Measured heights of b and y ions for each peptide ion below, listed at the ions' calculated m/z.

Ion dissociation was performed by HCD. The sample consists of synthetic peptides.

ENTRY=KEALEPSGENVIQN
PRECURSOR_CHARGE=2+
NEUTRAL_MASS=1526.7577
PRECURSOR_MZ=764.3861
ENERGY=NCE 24
# mz,RA,Annotation
1395.711,3.1,b13
1267.653,86.8,b12
1154.569,76.7,b11
1086.506,4.4,y10
1055.500,21.1,b10
957.464,58.5,y9
941.457,16.5,b9
860.411,8.9,y8
773.379,3.2,y7
755.393,23.8,b7
698.359,40.4,b13^2
668.361,4.4,b6
634.330,28.7,b12^2
587.315,2.1,y5
577.788,80.7,b11^2
571.309,100.0,b5
528.254,24.0,b10^2
442.266,22.1,b4
374.203,26.2,y3
329.182,2.9,b3
261.119,80.7,y2
258.145,3.0,b2
133.061,7.7,y1
$$$$

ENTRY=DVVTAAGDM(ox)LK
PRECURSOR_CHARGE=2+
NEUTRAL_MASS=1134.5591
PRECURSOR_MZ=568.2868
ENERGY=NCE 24
# mz,RA,Annotation
989.461,0.8,b10
921.471,38.3,y9
876.377,0.7,b9
822.403,100.0,y8
729.341,0.3,b8
721.355,57.2,y7
650.318,57.8,y6
614.314,0.6,b7
579.281,43.7,y5
557.293,8.1,b6
522.259,4.0,y4
486.256,6.1,b5
461.239,23.2,y9^2
415.219,16.4,b4
411.705,6.2,y8^2
407.232,2.4,y3
361.181,1.3,y7^2
325.663,0.3,y6^2
314.171,30.0,b3
260.197,1.4,y2
215.103,70.7,b2
147.113,3.0,y1
$$$$

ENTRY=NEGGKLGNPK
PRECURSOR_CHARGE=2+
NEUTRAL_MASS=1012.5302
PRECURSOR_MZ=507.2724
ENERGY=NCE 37
# mz,RA,Annotation
770.452,100.0,y8
713.430,16.7,y7
528.314,71.8,y5
450.251,21.4,y9^2
415.230,47.1,y4
385.730,38.9,y8^2
358.208,12.7,y3
301.114,11.9,b3
244.166,84.5,y2
244.093,34.1,b2
147.113,58.5,y1
$$$$